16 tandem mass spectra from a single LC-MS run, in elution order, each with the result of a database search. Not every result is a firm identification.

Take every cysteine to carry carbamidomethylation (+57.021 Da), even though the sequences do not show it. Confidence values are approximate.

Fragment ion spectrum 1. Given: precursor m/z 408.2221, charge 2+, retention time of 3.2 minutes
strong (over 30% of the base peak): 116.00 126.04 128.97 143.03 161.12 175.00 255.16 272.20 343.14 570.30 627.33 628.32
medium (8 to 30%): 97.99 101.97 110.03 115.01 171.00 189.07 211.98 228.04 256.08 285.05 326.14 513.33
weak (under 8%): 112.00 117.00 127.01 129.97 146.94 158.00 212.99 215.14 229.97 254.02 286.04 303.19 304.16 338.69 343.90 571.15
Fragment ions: 303.19: y2 +KR | 272.20: b3 +SSP | 513.33: b6 +SPG | 285.05: y2-H2O | 254.02: b3-H2O | 146.94: a2 | 175.00: b2 or y1
Rank 1: SSPSPGKR [40%] / DRSNPVK [5%]
More than one peptide fits the precursor and some of the fragments.

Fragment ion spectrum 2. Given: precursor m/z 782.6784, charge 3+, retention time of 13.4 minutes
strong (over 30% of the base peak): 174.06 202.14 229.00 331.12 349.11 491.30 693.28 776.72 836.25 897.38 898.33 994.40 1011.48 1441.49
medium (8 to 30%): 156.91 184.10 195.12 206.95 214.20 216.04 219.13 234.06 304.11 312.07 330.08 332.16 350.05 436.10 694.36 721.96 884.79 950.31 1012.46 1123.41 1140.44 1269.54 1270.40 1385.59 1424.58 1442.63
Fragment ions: 234.06: y2 +SK | 491.30: y4 +RT | 304.11: y5 2+ +D | 693.28: y6 +S | 897.38: y8 +GF | 1011.48: y9 +N | 1140.44: y10 +E | 1269.54: y11 +E | 1441.49: y13 +GD | 836.25: y15 2+ +TQ | 950.31: y17 2+ +NN | 202.14: b2 +NS | 349.11: b3 +F | 216.04: y2-H2O | 994.40: y9-NH3 | 1424.58: y13-NH3 | 184.10: b2-H2O | 331.12: b3-H2O | 174.06: a2 | 776.72: p-H2O 3+ | 350.05: b3 13C | 694.36: y6 13C | 1012.46: y9 13C | 1270.40: y11 13C | 1442.63: y13 13C
Rank 1: NSFVNNTQGDEENGFSDRTSK [99%]

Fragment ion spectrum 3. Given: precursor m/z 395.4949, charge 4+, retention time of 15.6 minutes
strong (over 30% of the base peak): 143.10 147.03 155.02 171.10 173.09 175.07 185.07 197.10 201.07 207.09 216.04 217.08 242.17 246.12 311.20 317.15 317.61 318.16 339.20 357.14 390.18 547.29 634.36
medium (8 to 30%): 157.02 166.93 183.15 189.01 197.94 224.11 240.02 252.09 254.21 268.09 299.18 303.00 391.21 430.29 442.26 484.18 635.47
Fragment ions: 147.03: y1 +K | 246.12: y2 +V | 317.15: y3 +A | 430.29: y4 +L | 201.07: b2 +AE | 442.26: b4 +KL | 547.29: b10 2+ | 299.18: y3-H2O | 173.09: a2
Rank 1: AEKLKQSLPPGLAVK [99%]

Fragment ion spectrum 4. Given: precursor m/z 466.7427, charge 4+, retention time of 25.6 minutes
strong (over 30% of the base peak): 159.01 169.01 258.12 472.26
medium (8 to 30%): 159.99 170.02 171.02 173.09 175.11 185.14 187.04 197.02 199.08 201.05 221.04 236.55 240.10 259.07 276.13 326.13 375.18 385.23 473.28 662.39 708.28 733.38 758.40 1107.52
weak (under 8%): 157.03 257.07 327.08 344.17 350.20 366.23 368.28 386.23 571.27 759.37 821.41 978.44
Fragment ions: 276.13: y2 +EK | 375.18: y3 +V | 472.26: y4 +P | 236.55: y4 2+ | 571.27: y5 +V | 257.07: b2 +KK | 386.23: b3 +E | 758.40: b7 | 978.44: b9 +YG | 1107.52: b10 +E | 258.12: y2-H2O | 240.10: b2-NH3 | 368.28: b3-H2O | 159.01: W immonium | 473.28: y4 13C | 759.37: b7 13C
Rank 1: KKEADSVYGEWVPVEK [99%]

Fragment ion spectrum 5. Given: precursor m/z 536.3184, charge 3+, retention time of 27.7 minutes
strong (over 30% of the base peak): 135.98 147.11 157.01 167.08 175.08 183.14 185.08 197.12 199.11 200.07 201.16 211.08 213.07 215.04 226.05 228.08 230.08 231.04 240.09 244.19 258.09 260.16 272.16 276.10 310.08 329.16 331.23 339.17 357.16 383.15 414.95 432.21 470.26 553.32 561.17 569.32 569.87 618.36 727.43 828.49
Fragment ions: 147.11: y1 +K | 276.10: y2 +E | 618.36: y5 +TKI | 828.49: y7 +PI | 414.95: y7 2+ | 569.32: y10 2+ +PPD | 244.19: b2 +DK | 357.16: b3 +I | 470.26: b4 +I | 329.16: a3
Rank 1: DKIIPPDPITKIEK [99%]

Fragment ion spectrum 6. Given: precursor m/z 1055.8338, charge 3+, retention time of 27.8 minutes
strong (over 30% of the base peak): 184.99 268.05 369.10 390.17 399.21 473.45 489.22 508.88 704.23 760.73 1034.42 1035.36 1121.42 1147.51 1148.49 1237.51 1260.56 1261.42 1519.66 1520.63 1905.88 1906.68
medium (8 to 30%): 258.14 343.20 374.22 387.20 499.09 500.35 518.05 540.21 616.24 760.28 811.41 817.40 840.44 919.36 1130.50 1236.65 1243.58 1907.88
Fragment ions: 390.17: y3 +KDK | 489.22: y4 +V | 919.36: y8 | 1121.42: y10 +SD | 1236.65: y11 +D | 1519.66: y14 +PSV | 760.28: y14 2+ | 1905.88: y18 | 704.23: b7 | 1147.51: b12 | 1260.56: b13 +I | 1130.50: b12-NH3 | 1243.58: b13-NH3 | 518.05: b11 2+ or y9 2+ | 1034.42: y9 or b11 | 1237.51: b25-H2O 2+ or b25-NH3 2+ | 1148.49: b12 13C | 1261.42: b13 13C | 1520.63: y14 13C | 1906.68: y18 13C
Rank 1: NKDSGSDTASAIIPSTTPSVDSDDESVVKDK [90%]

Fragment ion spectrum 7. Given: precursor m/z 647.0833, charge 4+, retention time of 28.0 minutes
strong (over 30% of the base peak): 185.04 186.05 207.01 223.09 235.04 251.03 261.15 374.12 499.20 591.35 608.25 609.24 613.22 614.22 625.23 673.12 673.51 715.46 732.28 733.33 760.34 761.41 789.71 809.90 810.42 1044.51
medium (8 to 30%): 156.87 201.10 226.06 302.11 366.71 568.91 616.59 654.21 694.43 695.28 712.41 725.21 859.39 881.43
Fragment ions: 261.15: y2 +NK | 374.12: y3 +L | 608.25: y5 +PH | 881.43: y7 +WS | 499.20: b4 | 613.22: b5 +N | 760.34: b6 +F | 859.39: b7 +V | 1044.51: b9 +AN | 591.35: b10 2+ +H | 568.91: b15 3+ | 725.21: b13-H2O 2+ or b13-NH3 2+ | 614.22: b5 13C | 761.41: b6 13C
Rank 1: QRVDNFVANHLATHTWSPHLNK [98%]

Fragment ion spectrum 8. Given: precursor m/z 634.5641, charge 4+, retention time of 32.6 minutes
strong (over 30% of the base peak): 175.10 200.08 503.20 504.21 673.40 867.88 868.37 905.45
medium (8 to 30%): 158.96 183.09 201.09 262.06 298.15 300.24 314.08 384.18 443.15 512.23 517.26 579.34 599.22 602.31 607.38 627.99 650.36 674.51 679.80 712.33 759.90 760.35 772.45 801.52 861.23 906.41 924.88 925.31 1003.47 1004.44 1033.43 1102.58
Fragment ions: 175.10: y1 +R | 503.20: y4 +SLQ | 602.31: y5 +V | 673.40: y6 +A | 801.52: y7 +K | 1003.47: y9 +SD | 1102.58: y10 +V | 679.80: y12 2+ +KQ | 760.35: y13 2+ +C | 924.88: y16 2+ +LSE | 650.36: y17 3+ +T | 200.08: a2 | 867.88: y15 2+ or b15 2+ | 674.51: y6 13C | 1004.44: y9 13C
Rank 1: NLEDDTLSECKQVSDKAVSLQR [99%]

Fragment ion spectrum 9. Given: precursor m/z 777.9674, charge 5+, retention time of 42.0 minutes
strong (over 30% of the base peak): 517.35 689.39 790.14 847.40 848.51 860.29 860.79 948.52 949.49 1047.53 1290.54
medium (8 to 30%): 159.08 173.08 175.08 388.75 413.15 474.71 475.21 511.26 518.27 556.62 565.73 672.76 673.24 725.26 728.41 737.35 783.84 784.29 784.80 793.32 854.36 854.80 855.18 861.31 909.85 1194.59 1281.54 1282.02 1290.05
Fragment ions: 175.08: y1 +R | 517.35: y4 +KTI | 689.39: y6 +GD | 388.75: y7 2+ +S | 847.40: y8 +A | 948.52: y9 +T | 474.71: y9 2+ | 1047.53: y10 +V | 1194.59: y11 +F | 909.85: y17 2+ | 565.73: b10 2+ | 672.76: b12 2+ +VD | 793.32: b14 2+ +QL | 1290.54: b22 2+ | 854.36: b7-NH3 | 860.79: b22 3+ or y16 2+ | 159.08: W immonium | 848.51: y8 13C | 949.49: y9 13C
Rank 1: ENNYRGHGDSVDQLCWHPSNPDLFVTASGDKTIR [90%]

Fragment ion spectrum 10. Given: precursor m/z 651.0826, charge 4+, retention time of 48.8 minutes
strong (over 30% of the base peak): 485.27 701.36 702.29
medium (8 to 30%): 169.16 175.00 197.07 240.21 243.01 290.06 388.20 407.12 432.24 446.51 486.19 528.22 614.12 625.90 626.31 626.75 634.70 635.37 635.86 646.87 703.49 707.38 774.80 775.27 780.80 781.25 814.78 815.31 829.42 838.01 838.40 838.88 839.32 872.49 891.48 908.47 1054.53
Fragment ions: 175.00: y1 +R | 388.20: y4 +VGG | 485.27: y5 +P | 701.36: y7 +SE | 774.80: y14 2+ | 891.48: b8 | 446.51: b8 2+ | 1054.53: b9 +Y | 528.22: b9 2+ | 780.80: b13 2+ | 838.01: b14 2+ +N | 625.90: b11-H2O 2+ | 707.38: b12-H2O 2+ | 634.70: b11 2+ or b16 3+ | 646.87: p-H2O 4+ | 486.19: y5 13C
Rank 1: EQGPSRHVYLTYENLLSEPVGGR [99%]

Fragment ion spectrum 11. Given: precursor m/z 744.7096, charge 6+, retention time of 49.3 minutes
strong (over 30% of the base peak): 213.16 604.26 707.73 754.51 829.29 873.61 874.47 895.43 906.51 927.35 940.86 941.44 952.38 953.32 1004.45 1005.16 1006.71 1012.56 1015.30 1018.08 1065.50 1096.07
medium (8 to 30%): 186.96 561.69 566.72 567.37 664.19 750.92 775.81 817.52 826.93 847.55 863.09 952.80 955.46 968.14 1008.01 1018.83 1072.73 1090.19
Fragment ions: 895.43: y7 | 952.38: y8 +G | 1065.50: y9 +I | 968.14: y26 3+ | 1004.45: b9 | 566.72: b10 2+ +K | 1018.08: b28 3+ | 955.46: b26 3+ or y17-H2O 2+
Rank 1: TLANDKHSHKPHPVETSQPSDKTVLDTSYALIGETVNNYR [90%]

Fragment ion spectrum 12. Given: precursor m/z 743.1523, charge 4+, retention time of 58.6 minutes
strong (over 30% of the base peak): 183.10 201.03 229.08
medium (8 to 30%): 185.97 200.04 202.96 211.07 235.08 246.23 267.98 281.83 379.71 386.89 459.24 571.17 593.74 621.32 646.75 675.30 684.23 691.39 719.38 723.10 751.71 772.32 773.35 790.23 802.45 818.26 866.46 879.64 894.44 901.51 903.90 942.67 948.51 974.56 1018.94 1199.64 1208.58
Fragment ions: 246.23: y2 +VK | 459.24: y4 +NV | 802.45: y7 +DLD | 901.51: y8 +V | 948.51: y17 2+ | 229.08: b2 +EV | 571.17: b17 3+ | 974.56: y18-H2O 2+ | 211.07: b2-H2O | 772.32: b8-H2O | 201.03: a2
Rank 1: EVAGAKPHITAAEGKLHNMIVDLDNVVK [90%]

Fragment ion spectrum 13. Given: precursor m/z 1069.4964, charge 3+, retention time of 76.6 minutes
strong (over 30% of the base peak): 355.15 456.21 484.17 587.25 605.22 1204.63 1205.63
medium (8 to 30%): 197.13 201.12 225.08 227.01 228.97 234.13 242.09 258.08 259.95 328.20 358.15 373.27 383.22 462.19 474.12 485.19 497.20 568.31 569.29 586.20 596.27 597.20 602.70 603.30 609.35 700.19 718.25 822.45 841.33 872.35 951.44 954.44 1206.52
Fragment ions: 234.13: y2 +SK | 462.19: y4 +EV | 609.35: y5 +F | 355.15: y6 2+ +V | 822.45: y7 +N | 951.44: y8 +E | 1204.63: y11 +PGV | 602.70: y11 2+ | 259.95: b3 +SGD | 605.22: b6 +MTL | 718.25: b7 +I | 242.09: b3-H2O | 474.12: b5-H2O | 587.25: b6-H2O | 1205.63: y11 13C
Rank 1: SGDMTLIPEQEPMEIDSEPGVENVFEVSK [90%]

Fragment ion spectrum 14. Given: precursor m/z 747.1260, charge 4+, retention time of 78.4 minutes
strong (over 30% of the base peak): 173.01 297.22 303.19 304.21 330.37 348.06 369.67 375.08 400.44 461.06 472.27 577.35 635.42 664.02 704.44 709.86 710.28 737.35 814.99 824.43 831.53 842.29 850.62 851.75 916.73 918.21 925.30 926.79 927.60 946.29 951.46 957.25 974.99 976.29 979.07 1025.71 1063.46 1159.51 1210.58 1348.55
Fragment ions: 375.08: y3 +SLR | 577.35: y5 +TT | 737.35: y6 +C | 824.43: y7 +S | 925.30: y8 +T | 842.29: b8 | 709.86: b12 2+ | 974.99: b17 2+
Rank 1: ASQLVDVEKEYRSVLDDLTSCTTSLR [90%]

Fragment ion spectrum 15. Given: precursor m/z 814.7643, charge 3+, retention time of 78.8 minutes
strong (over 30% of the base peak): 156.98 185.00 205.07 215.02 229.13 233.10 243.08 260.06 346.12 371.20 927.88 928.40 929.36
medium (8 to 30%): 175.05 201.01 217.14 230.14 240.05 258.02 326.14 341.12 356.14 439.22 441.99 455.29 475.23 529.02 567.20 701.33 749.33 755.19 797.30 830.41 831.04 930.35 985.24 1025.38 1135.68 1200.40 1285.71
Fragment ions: 260.06: y2 +LK | 701.33: y6 | 830.41: y7 +E | 1285.71: y11 | 927.88: y16 2+ | 233.10: b2 +TM | 346.12: b3 +L | 475.23: b4 +E | 928.40: b8 | 243.08: y2-NH3 | 371.20: y3-H2O | 215.02: b2-H2O | 205.07: a2
Rank 1: TMLELPDQTKENLVEALQELK [99%]

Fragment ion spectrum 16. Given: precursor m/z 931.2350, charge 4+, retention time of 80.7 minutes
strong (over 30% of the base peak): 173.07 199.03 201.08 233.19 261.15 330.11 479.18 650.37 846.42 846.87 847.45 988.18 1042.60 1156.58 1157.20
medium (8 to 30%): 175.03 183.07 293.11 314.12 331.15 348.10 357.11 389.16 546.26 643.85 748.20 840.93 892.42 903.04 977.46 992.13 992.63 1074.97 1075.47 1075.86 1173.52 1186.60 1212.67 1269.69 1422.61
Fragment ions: 1042.60: y9 | 846.42: y15 2+ | 1074.97: y19 2+ | 1156.58: y20 2+ +Y | 1212.67: y21 2+ +I | 1422.61: y25 2+ | 977.46: y26 3+ +S | 261.15: b2 +FI | 348.10: b3 +S | 330.11: b3-H2O | 233.19: a2 | 903.04: b16 2+ or y16 2+
Rank 1: FISLMSLSSDGCIYETLIPIRPADPEKNQSLVK [90%]

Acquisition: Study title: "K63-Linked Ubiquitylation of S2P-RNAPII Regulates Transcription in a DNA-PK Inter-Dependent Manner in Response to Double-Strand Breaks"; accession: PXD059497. Species of origin: Homo sapiens. Cell lysis, immunoprecipitation with anti-S2P-RNAPII or IgG, on-bead digestion; EvoSep ONE LC coupled to Orbitrap Fusion Lumos with FAIMS Pro, label-free quantitation. Experimental condition: strain: U2OS; material: cell lysate immunoprecipitate; treatment: untreated control; antibody: control IgG; extract: immunoprecipitation, on-bead digestion. Enzymatic digestion was performed using trypsin. Acquisition details: instrument Orbitrap Fusion Lumos, fragmentation HCD. Fragments were measured at unit resolution, so match them within 0.5 m/z.